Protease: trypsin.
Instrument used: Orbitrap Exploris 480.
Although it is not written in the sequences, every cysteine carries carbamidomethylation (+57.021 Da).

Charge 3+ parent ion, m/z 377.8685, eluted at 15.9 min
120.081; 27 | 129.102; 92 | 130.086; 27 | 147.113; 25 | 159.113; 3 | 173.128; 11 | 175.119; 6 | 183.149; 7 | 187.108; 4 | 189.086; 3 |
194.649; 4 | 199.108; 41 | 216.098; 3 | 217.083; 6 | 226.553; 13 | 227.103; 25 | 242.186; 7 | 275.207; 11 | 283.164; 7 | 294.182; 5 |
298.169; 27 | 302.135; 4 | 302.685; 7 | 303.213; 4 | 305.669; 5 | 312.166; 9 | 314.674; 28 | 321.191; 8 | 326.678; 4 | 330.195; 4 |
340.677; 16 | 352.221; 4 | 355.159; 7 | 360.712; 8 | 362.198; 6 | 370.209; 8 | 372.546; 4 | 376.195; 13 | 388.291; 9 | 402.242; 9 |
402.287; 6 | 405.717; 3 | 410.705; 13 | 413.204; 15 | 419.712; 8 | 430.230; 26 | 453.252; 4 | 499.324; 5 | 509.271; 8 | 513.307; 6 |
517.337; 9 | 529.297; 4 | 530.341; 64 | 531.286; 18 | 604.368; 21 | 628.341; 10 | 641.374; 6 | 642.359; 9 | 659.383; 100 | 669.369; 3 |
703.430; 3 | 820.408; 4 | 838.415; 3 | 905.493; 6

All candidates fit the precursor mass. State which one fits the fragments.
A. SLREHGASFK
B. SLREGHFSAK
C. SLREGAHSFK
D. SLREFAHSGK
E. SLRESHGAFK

A, peptide SLREHGASFK. How many b and y ions match? 8 for A, 2 for B, 5 for C, 1 for D and 4 for E.

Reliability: 99%
Fragment ions: 129.10 y_1-H2O, 130.09 y_1-NH3, 120.08 immonium F, 147.11 y_1, 340.68 b_6++, 410.71 b_8-H2O++, 376.20 b_7++, 173.13 a_2, 312.17 b_5++, 509.27 y_5, 419.71 b_8++, 294.18 y_2, 820.41 b_8-H2O, 838.42 b_8
Looks chimeric with: KVSDVSELKK/3 at m/z 378.22, with 275.21 y_2, 388.29 y_3, 430.23 b_4, 517.34 y_4, 529.30 b_5, 604.37 y_5, 703.43 y_6, 905.49 y_8